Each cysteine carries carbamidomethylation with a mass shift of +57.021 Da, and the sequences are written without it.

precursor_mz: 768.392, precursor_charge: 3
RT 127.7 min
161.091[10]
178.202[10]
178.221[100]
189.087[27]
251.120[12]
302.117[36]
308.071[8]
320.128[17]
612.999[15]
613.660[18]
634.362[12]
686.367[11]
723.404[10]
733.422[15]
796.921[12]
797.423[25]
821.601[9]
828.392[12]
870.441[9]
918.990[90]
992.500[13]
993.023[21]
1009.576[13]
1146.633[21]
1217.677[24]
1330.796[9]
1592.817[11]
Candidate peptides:
1. TSMFPFFDIAHYLVSVMAVK [99%]
Modifications: none | Calculated mass: 2302.1530 Da | Share of listed intensity explained: 50% | Backbone bonds with an ion: 10 of 19 | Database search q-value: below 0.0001 | Species: Homo sapiens
Matched peaks: 161.091 = a2; 189.087 = b2; 302.117 = b3-H2O; 320.128 = b3; 634.362 = y6; 723.404 = y13++; 733.422 = y7; 796.921 = y14++; 918.990 = y16++; 1009.576 = y9; 1146.633 = y10; 1217.677 = y11

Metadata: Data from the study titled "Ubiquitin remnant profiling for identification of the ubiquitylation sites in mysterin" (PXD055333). The sample analysed here came from Homo sapiens. Protein cleavage by trypsin. Which instrument and fragmentation? Orbitrap Fusion Lumos and HCD.